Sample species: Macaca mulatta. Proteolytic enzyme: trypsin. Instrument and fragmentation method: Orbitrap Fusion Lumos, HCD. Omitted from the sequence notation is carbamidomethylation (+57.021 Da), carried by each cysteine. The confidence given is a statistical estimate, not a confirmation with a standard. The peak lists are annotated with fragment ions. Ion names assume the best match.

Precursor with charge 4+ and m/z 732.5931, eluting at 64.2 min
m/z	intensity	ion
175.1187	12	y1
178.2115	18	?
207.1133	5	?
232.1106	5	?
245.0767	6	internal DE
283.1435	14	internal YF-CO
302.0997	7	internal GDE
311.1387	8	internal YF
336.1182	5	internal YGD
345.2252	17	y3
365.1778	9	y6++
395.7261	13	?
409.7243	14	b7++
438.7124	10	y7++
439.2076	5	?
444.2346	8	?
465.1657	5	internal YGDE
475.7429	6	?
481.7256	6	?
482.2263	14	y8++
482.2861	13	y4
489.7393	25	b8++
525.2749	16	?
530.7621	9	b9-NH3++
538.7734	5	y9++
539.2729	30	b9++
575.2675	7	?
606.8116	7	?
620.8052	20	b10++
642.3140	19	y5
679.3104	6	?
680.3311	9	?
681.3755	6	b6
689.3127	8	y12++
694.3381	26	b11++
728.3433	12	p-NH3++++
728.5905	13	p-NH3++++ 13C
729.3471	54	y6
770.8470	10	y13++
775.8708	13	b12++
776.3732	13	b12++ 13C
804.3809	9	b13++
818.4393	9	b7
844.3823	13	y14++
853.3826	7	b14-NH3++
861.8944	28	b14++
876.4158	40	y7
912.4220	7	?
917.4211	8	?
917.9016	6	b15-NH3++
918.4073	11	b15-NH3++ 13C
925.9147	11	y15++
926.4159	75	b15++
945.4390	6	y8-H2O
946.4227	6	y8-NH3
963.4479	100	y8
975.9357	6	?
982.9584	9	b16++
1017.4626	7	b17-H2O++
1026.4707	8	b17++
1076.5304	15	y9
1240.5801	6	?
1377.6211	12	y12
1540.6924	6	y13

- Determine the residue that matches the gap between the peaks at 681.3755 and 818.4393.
  Measured gap 137.0638 versus residue mass 137.0589: a match to histidine (H).

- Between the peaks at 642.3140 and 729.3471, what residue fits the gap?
  Taking the difference yields 87.0331, in agreement with serine (S), residue mass 87.0320.

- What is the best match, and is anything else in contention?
  1. KNRPANHCVYFYGDEISFSCHGIR	confident